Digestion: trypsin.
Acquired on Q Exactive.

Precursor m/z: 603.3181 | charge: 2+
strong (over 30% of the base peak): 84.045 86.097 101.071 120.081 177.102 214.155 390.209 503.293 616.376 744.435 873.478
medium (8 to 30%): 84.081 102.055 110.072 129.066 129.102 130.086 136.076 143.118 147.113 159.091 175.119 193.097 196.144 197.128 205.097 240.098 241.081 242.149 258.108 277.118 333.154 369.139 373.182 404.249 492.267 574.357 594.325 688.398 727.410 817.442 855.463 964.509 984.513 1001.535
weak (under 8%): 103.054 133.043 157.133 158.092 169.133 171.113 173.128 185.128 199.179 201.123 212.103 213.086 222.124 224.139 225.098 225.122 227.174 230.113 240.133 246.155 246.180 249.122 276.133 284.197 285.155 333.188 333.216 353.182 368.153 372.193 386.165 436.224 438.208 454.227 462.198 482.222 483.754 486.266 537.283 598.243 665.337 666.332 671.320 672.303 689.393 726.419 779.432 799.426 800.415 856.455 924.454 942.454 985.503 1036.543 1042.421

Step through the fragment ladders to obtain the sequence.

Neutral precursor mass: 1204.622 Da, from m/z 603.3181 at charge 2+.

The y series is read from the C-terminus and starts from water plus a proton (19.018):
y1 175.119: +156.101 = R
y2 246.155: +71.036 = A
y3 333.188: +87.033 = S
y4 390.209: +57.021 = G
y5 503.293: +113.084 = L/I
y6 616.376: +113.083 = L/I
y7 744.435: +128.059 = Q
y8 873.478: +129.043 = E
y9 1001.535: +128.057 = Q
From the last y ion up to MH+: 204.09 = a mass that would fit F + G

Starting from a proton (1.007), the b series reads from the N-terminus:
b2 205.097: +204.090 = a mass that would fit F + G
b3 333.154: +128.057 = Q
b4 462.198: +129.044 = E

So far the sequence reads [gap 204.090]QEQLLGSAR, with masses in place of the unread parts. Read L as L or I.

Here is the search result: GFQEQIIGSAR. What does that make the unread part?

204.090 = GF (calculated 204.090)
Calculated mass 1204.620 Da; observed 1204.622 Da.

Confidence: 0.99
Peaks accounted for: 120.081 -> imm(F) | 503.293 -> y5 | 873.478 -> y8 | 177.102 -> a2 | 390.209 -> y4 | 744.435 -> y7 | 101.071 -> imm(Q) | 616.376 -> y6 | 86.097 -> imm(L/I) | 84.045 -> imm(E-H2O) | 214.155 -> internal QI-CO | 205.097 -> b2 | 258.108 -> internal QE | 175.119 -> y1 | 492.267 -> y9-H2O^2 | 1001.535 -> y9 | 984.513 -> y9-NH3 | 240.098 -> internal QE-H2O | 727.410 -> y7-NH3 | 333.154 -> b3 | 143.118 -> internal IG-CO | 242.149 -> internal QI | 855.463 -> y8-H2O | 102.055 -> imm(E) | 373.182 -> y4-NH3 | 462.198 -> b4 | 171.113 -> internal IG | 158.092 -> y1-NH3 | 386.165 -> internal QEQ | 276.133 -> internal FQ | 368.153 -> internal QEQ-H2O | 333.188 -> y3 | 856.455 -> y8-NH3 | 230.113 -> internal QE-CO | 246.155 -> y2 | 199.179 -> internal II-CO | 486.266 -> y5-NH3 | 726.419 -> y7-H2O | 284.197 -> internal IIG | 227.174 -> internal II